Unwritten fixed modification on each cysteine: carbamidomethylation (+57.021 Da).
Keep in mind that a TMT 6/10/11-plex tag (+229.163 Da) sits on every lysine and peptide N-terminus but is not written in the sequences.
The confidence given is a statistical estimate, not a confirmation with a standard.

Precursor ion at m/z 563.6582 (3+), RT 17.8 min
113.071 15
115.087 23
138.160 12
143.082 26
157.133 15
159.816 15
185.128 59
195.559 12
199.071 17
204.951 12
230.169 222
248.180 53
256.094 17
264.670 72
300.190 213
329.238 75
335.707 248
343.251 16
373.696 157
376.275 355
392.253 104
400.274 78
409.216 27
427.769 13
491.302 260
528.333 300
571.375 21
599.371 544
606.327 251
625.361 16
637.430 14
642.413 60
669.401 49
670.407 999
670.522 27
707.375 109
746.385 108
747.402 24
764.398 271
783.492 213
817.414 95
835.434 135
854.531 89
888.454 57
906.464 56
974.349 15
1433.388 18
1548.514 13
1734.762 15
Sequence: VAQAALAAGTDDK, 0.99
Elemental formula: C67[13C]8H127N17[15N]2O24 | Theoretical neutral mass: 1687.9510 Da | Explained intensity: 80% | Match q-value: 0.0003 | Protein match: 3-methylmercaptopropionyl-CoA dehydrogenase (D0Y83_10570, A0A5P6NC73) | Location: 542-554 | Precursor neutral mass: 1687.953 Da | Residues whose order the peaks leave open: none
Marked peaks: internal AA-CO 115.087; internal AA 143.082; internal AL-CO 157.133; internal AL 185.128; cleaved tag 230.169; b1 329.238; y5-H2O^2+ 373.696; y1 376.275; b2 400.274; y6-H2O^2+ 409.216; y2 491.302; b3 528.333; a4 571.375; b4 599.371; y3 606.327; a5 642.413; b5 670.407; y4 707.375; y5-H2O 746.385; y5 764.398; b6 783.492; y6 835.434; b7 854.531; y7-H2O 888.454; y7 906.464

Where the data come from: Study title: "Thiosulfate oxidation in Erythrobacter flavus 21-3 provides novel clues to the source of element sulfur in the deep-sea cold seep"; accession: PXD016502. The sample is from Qipengyuania flava. Proteins were digested with trypsin. Tandem mass spectra were obtained on Q Exactive Plus by means of HCD fragmentation.